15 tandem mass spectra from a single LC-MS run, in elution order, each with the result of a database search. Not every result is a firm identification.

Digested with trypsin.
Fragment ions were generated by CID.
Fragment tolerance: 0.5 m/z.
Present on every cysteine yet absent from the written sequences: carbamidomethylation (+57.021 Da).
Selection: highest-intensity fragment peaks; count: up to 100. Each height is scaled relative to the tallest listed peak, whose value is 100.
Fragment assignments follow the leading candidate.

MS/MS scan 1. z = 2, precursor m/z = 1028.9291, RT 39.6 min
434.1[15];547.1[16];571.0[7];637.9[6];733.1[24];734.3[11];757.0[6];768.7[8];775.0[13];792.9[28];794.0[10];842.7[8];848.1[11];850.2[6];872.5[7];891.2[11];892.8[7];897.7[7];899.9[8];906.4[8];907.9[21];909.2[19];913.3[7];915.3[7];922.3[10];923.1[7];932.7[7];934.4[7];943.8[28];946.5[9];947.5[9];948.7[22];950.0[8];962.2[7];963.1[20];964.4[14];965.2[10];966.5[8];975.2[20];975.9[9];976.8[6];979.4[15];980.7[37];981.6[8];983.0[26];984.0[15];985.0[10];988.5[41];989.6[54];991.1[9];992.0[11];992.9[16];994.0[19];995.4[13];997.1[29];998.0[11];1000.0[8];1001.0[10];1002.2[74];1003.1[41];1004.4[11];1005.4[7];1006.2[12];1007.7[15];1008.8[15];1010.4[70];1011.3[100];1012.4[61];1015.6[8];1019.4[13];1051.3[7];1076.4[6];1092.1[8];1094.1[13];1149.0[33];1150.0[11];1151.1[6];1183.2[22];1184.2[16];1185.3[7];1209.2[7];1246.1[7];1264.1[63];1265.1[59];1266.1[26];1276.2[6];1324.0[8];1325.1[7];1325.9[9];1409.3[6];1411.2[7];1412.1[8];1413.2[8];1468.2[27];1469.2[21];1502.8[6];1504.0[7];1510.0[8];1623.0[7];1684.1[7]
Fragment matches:
434.1	y4+
547.1	y5+
571.0	b6-H2O+
733.1	y7+
775.0	b8-H2O+
792.9	b8+
794.0	b8+ isotope
842.7	y16++
848.1	y8+
891.2	b9-NH3+ or y17-H2O++
907.9	b9+
943.8	y18++
963.1	y9+
1092.1	y10+
1094.1	b11+
1149.0	y11+
1150.0	y11+ isotope
1209.2	b12+
1246.1	y12-H2O+
1264.1	y12+
1265.1	y12+ isotope
1324.0	b13+
1325.1	b13+ isotope
1411.2	y13+
1468.2	y14+
1469.2	y14+ isotope
Best candidate: VASDSEGFN(deam)GEDDGELTEGK
ID confidence: 99%
Next best: -

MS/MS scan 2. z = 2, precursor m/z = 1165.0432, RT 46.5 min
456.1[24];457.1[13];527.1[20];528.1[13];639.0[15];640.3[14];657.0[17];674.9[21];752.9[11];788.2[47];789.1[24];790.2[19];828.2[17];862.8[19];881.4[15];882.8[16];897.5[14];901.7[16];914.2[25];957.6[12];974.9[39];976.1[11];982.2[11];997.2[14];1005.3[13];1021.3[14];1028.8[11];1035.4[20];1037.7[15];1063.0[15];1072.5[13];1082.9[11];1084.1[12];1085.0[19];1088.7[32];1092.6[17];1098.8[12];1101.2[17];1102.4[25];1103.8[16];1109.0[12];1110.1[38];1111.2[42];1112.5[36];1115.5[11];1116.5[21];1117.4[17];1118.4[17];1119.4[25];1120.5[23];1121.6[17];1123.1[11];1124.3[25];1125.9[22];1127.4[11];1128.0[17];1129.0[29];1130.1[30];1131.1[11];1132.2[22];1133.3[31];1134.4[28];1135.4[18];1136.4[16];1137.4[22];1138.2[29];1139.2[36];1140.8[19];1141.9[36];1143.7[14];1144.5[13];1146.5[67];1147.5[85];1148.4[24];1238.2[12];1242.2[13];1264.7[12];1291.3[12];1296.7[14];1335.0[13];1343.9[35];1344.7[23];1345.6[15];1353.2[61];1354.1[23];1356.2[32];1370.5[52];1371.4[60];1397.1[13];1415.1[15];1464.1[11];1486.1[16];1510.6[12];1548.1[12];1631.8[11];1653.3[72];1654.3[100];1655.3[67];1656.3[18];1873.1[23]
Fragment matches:
456.1	y4+
527.1	y5+
640.3	y6+
657.0	b6-H2O+
862.8	y17++
1035.4	y20++
1112.5	y11+
1356.2	y13+
Best candidate: EEEESAPAEDEDTGAQIAPIVK with an M+1 precursor
ID confidence: 65%
Next best: -

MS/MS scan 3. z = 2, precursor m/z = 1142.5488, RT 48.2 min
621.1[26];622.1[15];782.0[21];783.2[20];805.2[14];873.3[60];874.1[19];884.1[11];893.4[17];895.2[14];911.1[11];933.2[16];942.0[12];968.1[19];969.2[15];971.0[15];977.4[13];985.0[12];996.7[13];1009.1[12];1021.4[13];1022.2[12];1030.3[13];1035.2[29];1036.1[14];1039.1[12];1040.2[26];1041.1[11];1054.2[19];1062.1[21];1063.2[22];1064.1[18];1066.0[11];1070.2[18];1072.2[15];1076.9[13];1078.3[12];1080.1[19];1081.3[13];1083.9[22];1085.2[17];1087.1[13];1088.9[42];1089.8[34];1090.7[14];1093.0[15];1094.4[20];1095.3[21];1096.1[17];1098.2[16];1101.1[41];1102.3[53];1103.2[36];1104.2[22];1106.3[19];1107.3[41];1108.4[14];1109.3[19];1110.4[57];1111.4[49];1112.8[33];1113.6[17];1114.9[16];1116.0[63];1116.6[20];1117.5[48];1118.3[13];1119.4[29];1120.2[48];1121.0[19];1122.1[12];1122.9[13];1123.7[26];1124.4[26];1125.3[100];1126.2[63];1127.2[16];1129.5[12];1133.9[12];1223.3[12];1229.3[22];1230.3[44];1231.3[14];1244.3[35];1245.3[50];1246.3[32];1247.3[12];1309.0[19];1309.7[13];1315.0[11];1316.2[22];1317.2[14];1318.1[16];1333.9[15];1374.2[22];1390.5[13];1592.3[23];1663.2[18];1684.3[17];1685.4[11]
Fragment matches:
621.1	y7+
805.2	y9+
893.4	b8-NH3+
971.0	y19++
1021.4	b9-H2O+
1035.2	y20++
1119.4	b10-NH3+
Best candidate: LTQGYEAM(ox)EPDVQAISASAASK with an M+1 precursor
ID confidence: 50%
Next best: -

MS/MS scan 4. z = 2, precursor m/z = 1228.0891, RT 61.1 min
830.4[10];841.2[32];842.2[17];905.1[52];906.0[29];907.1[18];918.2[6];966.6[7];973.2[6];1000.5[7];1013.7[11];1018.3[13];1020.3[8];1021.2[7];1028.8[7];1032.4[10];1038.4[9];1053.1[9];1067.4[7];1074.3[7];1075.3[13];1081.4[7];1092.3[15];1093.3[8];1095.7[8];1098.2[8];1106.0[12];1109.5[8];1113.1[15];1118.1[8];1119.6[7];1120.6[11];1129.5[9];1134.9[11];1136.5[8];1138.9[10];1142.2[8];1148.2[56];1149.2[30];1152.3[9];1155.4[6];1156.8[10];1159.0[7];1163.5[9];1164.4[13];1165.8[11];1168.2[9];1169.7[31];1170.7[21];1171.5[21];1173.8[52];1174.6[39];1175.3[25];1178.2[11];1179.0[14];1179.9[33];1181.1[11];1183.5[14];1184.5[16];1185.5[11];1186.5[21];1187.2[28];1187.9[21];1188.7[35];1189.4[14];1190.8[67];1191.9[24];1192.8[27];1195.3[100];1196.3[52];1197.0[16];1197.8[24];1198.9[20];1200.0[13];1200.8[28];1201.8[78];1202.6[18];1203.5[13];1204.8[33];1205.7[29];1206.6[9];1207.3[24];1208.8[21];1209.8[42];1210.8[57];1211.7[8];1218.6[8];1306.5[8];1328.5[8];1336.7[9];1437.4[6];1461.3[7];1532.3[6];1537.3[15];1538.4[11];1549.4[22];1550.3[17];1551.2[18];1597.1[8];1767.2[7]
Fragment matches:
1000.5	y10-H2O+
1106.0	y21++
1218.6	p-H2O++
Best candidate: DKFPEANDFGSEVIPGATSIGM(ox)R with an M+1 precursor
ID confidence: 30%
Next best: DKFPEANDFGSEVIP(ox)GATSIGMR with an M+1 precursor (confidence 15%)
Positional isomers that this scan does not fully resolve.

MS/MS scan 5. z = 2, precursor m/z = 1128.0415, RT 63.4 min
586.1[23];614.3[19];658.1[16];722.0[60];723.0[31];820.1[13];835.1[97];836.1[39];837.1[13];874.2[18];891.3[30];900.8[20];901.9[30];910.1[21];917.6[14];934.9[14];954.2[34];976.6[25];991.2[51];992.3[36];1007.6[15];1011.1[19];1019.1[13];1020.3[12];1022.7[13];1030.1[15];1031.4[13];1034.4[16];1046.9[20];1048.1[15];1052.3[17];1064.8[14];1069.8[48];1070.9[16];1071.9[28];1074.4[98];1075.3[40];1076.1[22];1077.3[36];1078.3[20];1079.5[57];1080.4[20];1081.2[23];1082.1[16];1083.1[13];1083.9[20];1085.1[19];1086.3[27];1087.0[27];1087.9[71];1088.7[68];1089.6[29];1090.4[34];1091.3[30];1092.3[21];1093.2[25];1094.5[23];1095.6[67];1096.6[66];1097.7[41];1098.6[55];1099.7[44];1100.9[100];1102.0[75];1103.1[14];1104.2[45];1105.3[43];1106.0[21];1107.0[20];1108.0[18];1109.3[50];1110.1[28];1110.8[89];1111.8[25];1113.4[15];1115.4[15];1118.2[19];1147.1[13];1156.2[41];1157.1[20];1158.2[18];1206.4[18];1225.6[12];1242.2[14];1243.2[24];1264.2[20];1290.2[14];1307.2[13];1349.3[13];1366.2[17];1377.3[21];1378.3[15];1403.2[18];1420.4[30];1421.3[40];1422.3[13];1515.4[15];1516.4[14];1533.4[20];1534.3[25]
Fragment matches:
722.0	y6+
723.0	y6+ isotope
835.1	y7+
836.1	y7+ isotope
991.2	y9+
992.3	y9+ isotope
1019.1	b10-NH3+
1077.3	y20++
1090.4	y10+
1091.3	y10+ isotope
1377.3	y13+
1378.3	y13+ isotope
1420.4	b14+
Best candidate: TSDNVVYVASEVGVLPM(ox)DESK
ID confidence: 35%
Next best: -

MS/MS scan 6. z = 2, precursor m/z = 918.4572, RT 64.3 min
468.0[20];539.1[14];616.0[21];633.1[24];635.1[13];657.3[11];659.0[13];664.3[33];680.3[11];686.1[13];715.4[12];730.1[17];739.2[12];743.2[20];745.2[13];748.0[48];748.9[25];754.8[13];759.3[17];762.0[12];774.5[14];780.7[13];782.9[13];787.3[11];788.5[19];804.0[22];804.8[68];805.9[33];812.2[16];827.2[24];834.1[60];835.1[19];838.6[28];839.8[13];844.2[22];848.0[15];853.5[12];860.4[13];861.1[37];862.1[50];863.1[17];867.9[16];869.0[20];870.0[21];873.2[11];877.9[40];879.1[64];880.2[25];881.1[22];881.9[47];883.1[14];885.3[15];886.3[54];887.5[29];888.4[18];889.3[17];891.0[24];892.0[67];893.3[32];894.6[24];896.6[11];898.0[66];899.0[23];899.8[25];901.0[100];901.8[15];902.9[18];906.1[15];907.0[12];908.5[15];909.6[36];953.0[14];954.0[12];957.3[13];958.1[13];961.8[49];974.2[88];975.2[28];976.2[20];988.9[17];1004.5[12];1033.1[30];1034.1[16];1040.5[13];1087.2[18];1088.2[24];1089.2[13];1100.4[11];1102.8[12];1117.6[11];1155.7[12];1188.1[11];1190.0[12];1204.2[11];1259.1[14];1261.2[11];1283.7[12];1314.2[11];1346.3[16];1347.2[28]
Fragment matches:
616.0	y6-NH3+
633.1	y6+
730.1	y14++ or y7-H2O+
748.0	y7+
748.9	y7+ isotope
787.3	y15++
844.2	b8-H2O+
861.1	y8+
862.1	b8+
863.1	b8+ isotope
957.3	b9-H2O+
974.2	y9+
1346.3	y13+
Best candidate: FN(deam)NLSATILIDQGDADK
ID confidence: 75%
Next best: FNN(deam)LSATILIDQGDADK (confidence 20%)
Positional isomers that this scan does not fully resolve.

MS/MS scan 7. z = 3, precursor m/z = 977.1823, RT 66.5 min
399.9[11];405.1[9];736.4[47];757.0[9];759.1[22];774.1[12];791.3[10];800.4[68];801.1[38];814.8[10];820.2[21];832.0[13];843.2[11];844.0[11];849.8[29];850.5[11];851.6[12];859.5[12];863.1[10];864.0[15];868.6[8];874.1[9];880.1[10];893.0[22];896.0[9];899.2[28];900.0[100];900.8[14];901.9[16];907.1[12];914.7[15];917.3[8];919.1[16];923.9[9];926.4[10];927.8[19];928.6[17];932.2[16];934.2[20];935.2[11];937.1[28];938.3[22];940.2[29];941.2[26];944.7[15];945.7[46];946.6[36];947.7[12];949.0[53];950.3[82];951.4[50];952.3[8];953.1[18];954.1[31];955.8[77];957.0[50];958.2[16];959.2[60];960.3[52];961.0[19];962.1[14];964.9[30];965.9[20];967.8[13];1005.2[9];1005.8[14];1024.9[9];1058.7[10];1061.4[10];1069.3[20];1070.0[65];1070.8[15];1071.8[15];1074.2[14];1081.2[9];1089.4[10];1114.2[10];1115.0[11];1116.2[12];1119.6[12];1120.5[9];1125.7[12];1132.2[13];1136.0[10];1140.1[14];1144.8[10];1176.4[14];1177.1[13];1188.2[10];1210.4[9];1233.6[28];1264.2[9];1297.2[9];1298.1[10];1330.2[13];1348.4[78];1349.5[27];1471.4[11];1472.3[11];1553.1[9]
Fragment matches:
405.1	y3+
736.4	y14++
800.4	y15++
900.0	y17++
949.0	y18++
1005.8	y19++
1070.0	y21++
1176.4	y23++
1233.6	y24++
1348.4	y26++
Best candidate: SM(ox)TQN(deam)NVGALVVVKPGEQTSIAGIITER
ID confidence: 40%
Next best: SM(ox)TQNN(deam)VGALVVVKPGEQTSIAGIITER (confidence 25%)
Positional isomers that this scan does not fully resolve.

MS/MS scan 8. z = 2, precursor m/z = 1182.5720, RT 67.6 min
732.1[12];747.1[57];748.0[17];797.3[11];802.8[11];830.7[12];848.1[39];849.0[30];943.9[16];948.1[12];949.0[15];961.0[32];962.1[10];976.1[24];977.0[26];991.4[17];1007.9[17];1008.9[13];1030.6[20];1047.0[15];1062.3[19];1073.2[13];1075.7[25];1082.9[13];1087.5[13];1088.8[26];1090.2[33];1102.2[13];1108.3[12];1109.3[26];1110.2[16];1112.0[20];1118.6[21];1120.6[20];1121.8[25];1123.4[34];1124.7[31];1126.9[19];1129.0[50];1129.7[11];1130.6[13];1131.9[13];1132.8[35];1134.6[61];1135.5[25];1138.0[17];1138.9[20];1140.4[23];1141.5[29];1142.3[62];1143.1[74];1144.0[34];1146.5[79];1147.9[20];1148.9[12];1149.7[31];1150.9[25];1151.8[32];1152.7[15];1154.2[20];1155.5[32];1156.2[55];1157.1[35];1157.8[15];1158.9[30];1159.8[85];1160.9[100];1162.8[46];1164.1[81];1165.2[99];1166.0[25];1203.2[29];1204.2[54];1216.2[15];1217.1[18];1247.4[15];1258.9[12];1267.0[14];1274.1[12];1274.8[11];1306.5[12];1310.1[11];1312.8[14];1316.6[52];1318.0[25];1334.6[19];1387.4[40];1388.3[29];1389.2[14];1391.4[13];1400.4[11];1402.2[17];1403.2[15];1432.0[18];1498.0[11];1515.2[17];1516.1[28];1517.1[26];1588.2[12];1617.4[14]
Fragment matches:
747.1	y7+
748.0	y7+ isotope
848.1	y8+
976.1	b9+
1203.2	y11+
1316.6	y12+
1387.4	y13+
1388.3	y13+ isotope
Best candidate: VLAM(ox)ESEAEALNQLTGDELEGK with an M+1 precursor
ID confidence: 99%
Next best: -

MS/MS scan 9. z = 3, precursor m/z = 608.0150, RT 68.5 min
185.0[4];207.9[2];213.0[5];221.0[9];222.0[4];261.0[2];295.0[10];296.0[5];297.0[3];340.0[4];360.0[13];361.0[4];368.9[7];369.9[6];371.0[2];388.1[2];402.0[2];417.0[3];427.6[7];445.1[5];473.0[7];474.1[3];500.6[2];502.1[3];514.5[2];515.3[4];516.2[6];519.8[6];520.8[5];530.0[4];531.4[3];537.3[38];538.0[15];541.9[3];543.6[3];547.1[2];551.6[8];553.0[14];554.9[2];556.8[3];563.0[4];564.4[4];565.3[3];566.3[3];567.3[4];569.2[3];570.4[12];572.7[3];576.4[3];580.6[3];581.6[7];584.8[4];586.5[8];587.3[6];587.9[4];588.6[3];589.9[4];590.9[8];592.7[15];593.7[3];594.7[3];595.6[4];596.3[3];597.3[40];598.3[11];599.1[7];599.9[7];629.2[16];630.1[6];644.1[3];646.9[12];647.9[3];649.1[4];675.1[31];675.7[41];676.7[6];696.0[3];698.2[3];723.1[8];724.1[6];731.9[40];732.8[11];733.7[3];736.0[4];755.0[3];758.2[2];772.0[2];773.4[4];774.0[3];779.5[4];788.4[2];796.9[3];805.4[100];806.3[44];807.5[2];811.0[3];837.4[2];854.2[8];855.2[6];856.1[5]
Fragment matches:
213.0	b2+
360.0	b3+
361.0	b3+ isotope
402.0	y3+
473.0	b4+
530.0	b5+
537.3	y14+++
553.0	b15+++
570.4	y15+++
597.3	y10++
629.2	b6+
630.1	b6+ isotope
644.1	y5+
646.9	y11++
675.7	y12++
723.1	y13-H2O++ or y13-NH3++
731.9	y13++
805.4	y14++
854.2	y7+
Best candidate: LVM(ox)LGVPNKPLELHVF
ID confidence: 99%
Next best: -

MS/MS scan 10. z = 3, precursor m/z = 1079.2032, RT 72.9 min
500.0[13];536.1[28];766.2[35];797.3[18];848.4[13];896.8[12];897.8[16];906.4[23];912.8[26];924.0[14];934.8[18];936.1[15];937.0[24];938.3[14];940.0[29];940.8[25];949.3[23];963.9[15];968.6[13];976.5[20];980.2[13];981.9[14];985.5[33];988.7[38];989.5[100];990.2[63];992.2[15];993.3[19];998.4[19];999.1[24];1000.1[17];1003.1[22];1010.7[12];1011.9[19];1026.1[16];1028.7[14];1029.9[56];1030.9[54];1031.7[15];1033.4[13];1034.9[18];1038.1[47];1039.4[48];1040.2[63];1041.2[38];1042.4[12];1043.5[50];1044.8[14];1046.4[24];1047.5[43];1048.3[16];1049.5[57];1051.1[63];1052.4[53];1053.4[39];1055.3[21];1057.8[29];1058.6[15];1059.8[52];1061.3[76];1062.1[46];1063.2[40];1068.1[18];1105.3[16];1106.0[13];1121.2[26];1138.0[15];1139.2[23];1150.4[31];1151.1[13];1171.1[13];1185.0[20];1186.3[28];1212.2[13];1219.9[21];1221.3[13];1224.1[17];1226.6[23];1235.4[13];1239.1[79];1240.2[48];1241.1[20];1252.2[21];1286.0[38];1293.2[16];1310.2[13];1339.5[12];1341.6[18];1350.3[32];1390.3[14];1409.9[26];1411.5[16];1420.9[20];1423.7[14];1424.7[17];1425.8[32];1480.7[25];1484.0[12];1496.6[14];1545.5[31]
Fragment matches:
500.0	b5-H2O+
536.1	y4+
766.2	y6+
848.4	b16++
896.8	b17-H2O++
936.1	y8+
949.3	b18++
1026.1	b9+
1049.5	b20++
1051.1	y9+
1105.3	y21++ or b10-H2O+
1121.2	y10-NH3+
1150.4	b22++
1221.3	y11-H2O+
1235.4	b24++
1239.1	y11+
1240.2	y11+ isotope
1286.0	b25++
1350.3	b26++
1480.7	b28++
1545.5	b29++
Best candidate: M(ox)SAIVLEEHPGTTIVTDSVTSDGLTEFIEK
ID confidence: 65%
Next best: MSAIVLEEHP(ox)GTTIVTDSVTSDGLTEFIEK (confidence 30%)
Positional isomers that this scan does not fully resolve.

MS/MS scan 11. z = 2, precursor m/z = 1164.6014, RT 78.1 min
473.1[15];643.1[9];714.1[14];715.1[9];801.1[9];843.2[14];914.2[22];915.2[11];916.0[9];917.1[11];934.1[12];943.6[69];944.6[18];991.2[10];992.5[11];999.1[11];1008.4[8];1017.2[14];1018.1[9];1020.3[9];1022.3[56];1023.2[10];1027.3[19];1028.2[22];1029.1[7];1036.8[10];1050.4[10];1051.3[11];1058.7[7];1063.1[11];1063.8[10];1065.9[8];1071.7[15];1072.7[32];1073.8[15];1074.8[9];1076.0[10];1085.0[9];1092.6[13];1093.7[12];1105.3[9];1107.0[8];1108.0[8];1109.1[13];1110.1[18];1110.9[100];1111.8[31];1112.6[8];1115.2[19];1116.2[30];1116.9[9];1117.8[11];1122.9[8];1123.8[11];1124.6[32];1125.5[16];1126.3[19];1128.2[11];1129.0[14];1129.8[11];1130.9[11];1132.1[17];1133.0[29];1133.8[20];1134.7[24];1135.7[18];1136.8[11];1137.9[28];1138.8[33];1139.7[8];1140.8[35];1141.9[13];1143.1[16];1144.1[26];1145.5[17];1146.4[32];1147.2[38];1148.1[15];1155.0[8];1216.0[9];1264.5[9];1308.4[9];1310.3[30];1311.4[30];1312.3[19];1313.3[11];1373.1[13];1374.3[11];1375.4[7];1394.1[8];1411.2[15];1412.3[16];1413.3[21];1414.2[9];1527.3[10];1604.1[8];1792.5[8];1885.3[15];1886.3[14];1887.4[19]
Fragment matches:
473.1	y4+
643.1	y6+
714.1	y7+
801.1	b8+
843.2	y8+
914.2	y9+
915.2	y9+ isotope
943.6	y18++
999.1	b10-H2O+
1017.2	b10+
1018.1	b10+ isotope
1027.3	y10+
1126.3	y11+
1155.0	p-H2O++
1310.3	y13+
1311.4	y13+ isotope
1413.3	b14+
1414.2	b14+ isotope
Best candidate: LAAGEPDFDTPSVIAEAGINAIR with an M+1 precursor
ID confidence: 99%
Next best: -

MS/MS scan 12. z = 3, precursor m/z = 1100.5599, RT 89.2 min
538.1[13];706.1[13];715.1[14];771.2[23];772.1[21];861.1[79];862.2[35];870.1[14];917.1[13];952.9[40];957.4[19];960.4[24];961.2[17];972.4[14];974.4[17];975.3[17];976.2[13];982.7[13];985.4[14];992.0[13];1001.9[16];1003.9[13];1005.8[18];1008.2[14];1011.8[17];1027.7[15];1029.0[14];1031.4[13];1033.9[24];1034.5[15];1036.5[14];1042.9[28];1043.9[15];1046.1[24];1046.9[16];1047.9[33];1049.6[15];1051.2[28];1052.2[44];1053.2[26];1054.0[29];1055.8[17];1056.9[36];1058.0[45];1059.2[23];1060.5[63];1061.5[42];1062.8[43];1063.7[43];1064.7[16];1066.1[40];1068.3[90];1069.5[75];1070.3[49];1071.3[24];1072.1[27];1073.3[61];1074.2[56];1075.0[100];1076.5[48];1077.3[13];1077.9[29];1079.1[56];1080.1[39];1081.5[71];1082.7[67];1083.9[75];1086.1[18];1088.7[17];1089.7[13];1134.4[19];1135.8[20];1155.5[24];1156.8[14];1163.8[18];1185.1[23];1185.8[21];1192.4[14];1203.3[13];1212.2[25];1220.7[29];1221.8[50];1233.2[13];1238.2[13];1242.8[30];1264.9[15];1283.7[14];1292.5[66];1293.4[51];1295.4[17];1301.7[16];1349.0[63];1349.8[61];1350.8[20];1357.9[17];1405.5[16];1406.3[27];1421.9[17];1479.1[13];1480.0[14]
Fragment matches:
952.9	y19++
1034.5	y20++
1185.1	y23++
1264.9	b25++
1292.5	y25++
1349.0	b27++ or y26++
Best candidate: AGGVGM(ox)ILTNTEAYGEELVADAHLVPAASLGQK with an M+1 precursor
ID confidence: 80%
Next best: -

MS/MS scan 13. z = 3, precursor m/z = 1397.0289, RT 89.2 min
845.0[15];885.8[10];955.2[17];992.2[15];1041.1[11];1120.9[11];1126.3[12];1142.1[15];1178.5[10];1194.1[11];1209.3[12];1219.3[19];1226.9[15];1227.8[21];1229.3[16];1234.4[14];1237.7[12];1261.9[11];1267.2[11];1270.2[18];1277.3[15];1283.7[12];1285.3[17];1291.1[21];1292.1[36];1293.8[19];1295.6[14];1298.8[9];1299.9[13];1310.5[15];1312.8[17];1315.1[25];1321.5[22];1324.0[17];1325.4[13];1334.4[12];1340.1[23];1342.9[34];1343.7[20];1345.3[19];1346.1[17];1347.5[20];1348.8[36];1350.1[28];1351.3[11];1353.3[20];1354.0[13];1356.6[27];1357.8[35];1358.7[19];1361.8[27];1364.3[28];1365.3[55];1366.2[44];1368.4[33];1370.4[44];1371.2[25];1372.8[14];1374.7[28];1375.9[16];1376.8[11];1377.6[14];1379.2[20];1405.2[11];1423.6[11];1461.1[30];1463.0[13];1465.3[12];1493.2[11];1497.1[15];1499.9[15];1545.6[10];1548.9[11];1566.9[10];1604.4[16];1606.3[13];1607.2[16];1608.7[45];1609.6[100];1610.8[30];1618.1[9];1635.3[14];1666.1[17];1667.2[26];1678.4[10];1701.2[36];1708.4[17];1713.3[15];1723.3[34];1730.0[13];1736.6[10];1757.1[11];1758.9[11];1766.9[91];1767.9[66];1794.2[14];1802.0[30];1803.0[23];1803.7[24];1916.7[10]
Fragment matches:
1142.1	y22++
1178.5	b11-H2O+ or y34+++
1292.1	y25++
1461.1	y28++
1497.1	y29++
1609.6	y31++
1723.3	y33++
1766.9	y34++
Best candidate: VEINEASNNPQALLLEAVHSAGYYGALGNSLM(ox)AQEATLGR with an M+1 precursor
ID confidence: 40%
Next best: VEINEASNNPQALLLEAVHSAGYYGALGN(deam)SLM(ox)AQEATLGR (confidence 30%)
The extra dalton could be deamidation or an isotope peak.

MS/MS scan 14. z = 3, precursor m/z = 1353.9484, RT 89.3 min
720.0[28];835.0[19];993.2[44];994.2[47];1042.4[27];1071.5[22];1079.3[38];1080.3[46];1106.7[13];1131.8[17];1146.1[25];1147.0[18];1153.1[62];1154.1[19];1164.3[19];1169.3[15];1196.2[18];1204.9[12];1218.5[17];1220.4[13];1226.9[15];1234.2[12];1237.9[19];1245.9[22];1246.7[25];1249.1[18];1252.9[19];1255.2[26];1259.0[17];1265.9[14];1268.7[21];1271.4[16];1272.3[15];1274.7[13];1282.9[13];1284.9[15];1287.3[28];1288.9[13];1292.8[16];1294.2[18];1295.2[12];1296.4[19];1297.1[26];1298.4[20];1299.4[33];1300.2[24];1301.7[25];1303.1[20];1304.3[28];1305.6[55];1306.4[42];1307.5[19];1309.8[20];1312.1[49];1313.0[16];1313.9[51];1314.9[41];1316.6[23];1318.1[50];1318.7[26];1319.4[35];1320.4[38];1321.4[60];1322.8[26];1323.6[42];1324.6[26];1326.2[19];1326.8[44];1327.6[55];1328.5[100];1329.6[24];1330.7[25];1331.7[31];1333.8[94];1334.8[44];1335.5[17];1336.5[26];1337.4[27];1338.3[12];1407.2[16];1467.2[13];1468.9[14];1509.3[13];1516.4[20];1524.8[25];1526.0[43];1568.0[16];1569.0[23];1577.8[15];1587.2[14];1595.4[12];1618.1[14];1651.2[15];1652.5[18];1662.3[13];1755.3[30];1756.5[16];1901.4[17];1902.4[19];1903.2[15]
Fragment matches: no assignments
Best candidate: unknown

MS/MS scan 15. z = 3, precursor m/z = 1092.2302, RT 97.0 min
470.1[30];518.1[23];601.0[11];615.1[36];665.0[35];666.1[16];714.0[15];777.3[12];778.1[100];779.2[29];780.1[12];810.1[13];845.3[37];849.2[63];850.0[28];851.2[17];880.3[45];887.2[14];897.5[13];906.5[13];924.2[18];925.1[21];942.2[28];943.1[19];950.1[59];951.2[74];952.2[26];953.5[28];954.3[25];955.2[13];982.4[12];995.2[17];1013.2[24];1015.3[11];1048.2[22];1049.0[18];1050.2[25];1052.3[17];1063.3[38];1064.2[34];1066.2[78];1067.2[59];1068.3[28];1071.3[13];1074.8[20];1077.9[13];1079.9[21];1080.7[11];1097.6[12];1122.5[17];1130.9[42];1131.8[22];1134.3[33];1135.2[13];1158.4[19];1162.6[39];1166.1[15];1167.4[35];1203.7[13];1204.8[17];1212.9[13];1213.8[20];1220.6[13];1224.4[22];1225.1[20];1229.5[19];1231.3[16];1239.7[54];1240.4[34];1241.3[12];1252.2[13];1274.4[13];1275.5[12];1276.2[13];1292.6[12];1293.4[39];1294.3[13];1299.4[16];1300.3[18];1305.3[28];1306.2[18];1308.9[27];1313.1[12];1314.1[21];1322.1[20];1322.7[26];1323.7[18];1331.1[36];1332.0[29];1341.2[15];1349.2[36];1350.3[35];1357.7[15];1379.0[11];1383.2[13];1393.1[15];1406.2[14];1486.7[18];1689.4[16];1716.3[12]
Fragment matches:
518.1	y4+
665.0	y5+
666.1	y5+ isotope
778.1	y6+
779.2	y6+ isotope
849.2	y7+
850.0	y7+ isotope
950.1	y8+
1063.3	y9+
1130.9	y21++
1134.3	y10+
1135.2	y10+ isotope
1162.6	b24++
1212.9	b25++
1239.7	b26-H2O++
1274.4	y12-H2O+
1275.5	y12-H2O+ isotope
1379.0	b28++
Best candidate: TGLISSVGNLAAPVEEWTVGGTALTALM(ox)DVER with an M+1 precursor
ID confidence: 90%
Next best: -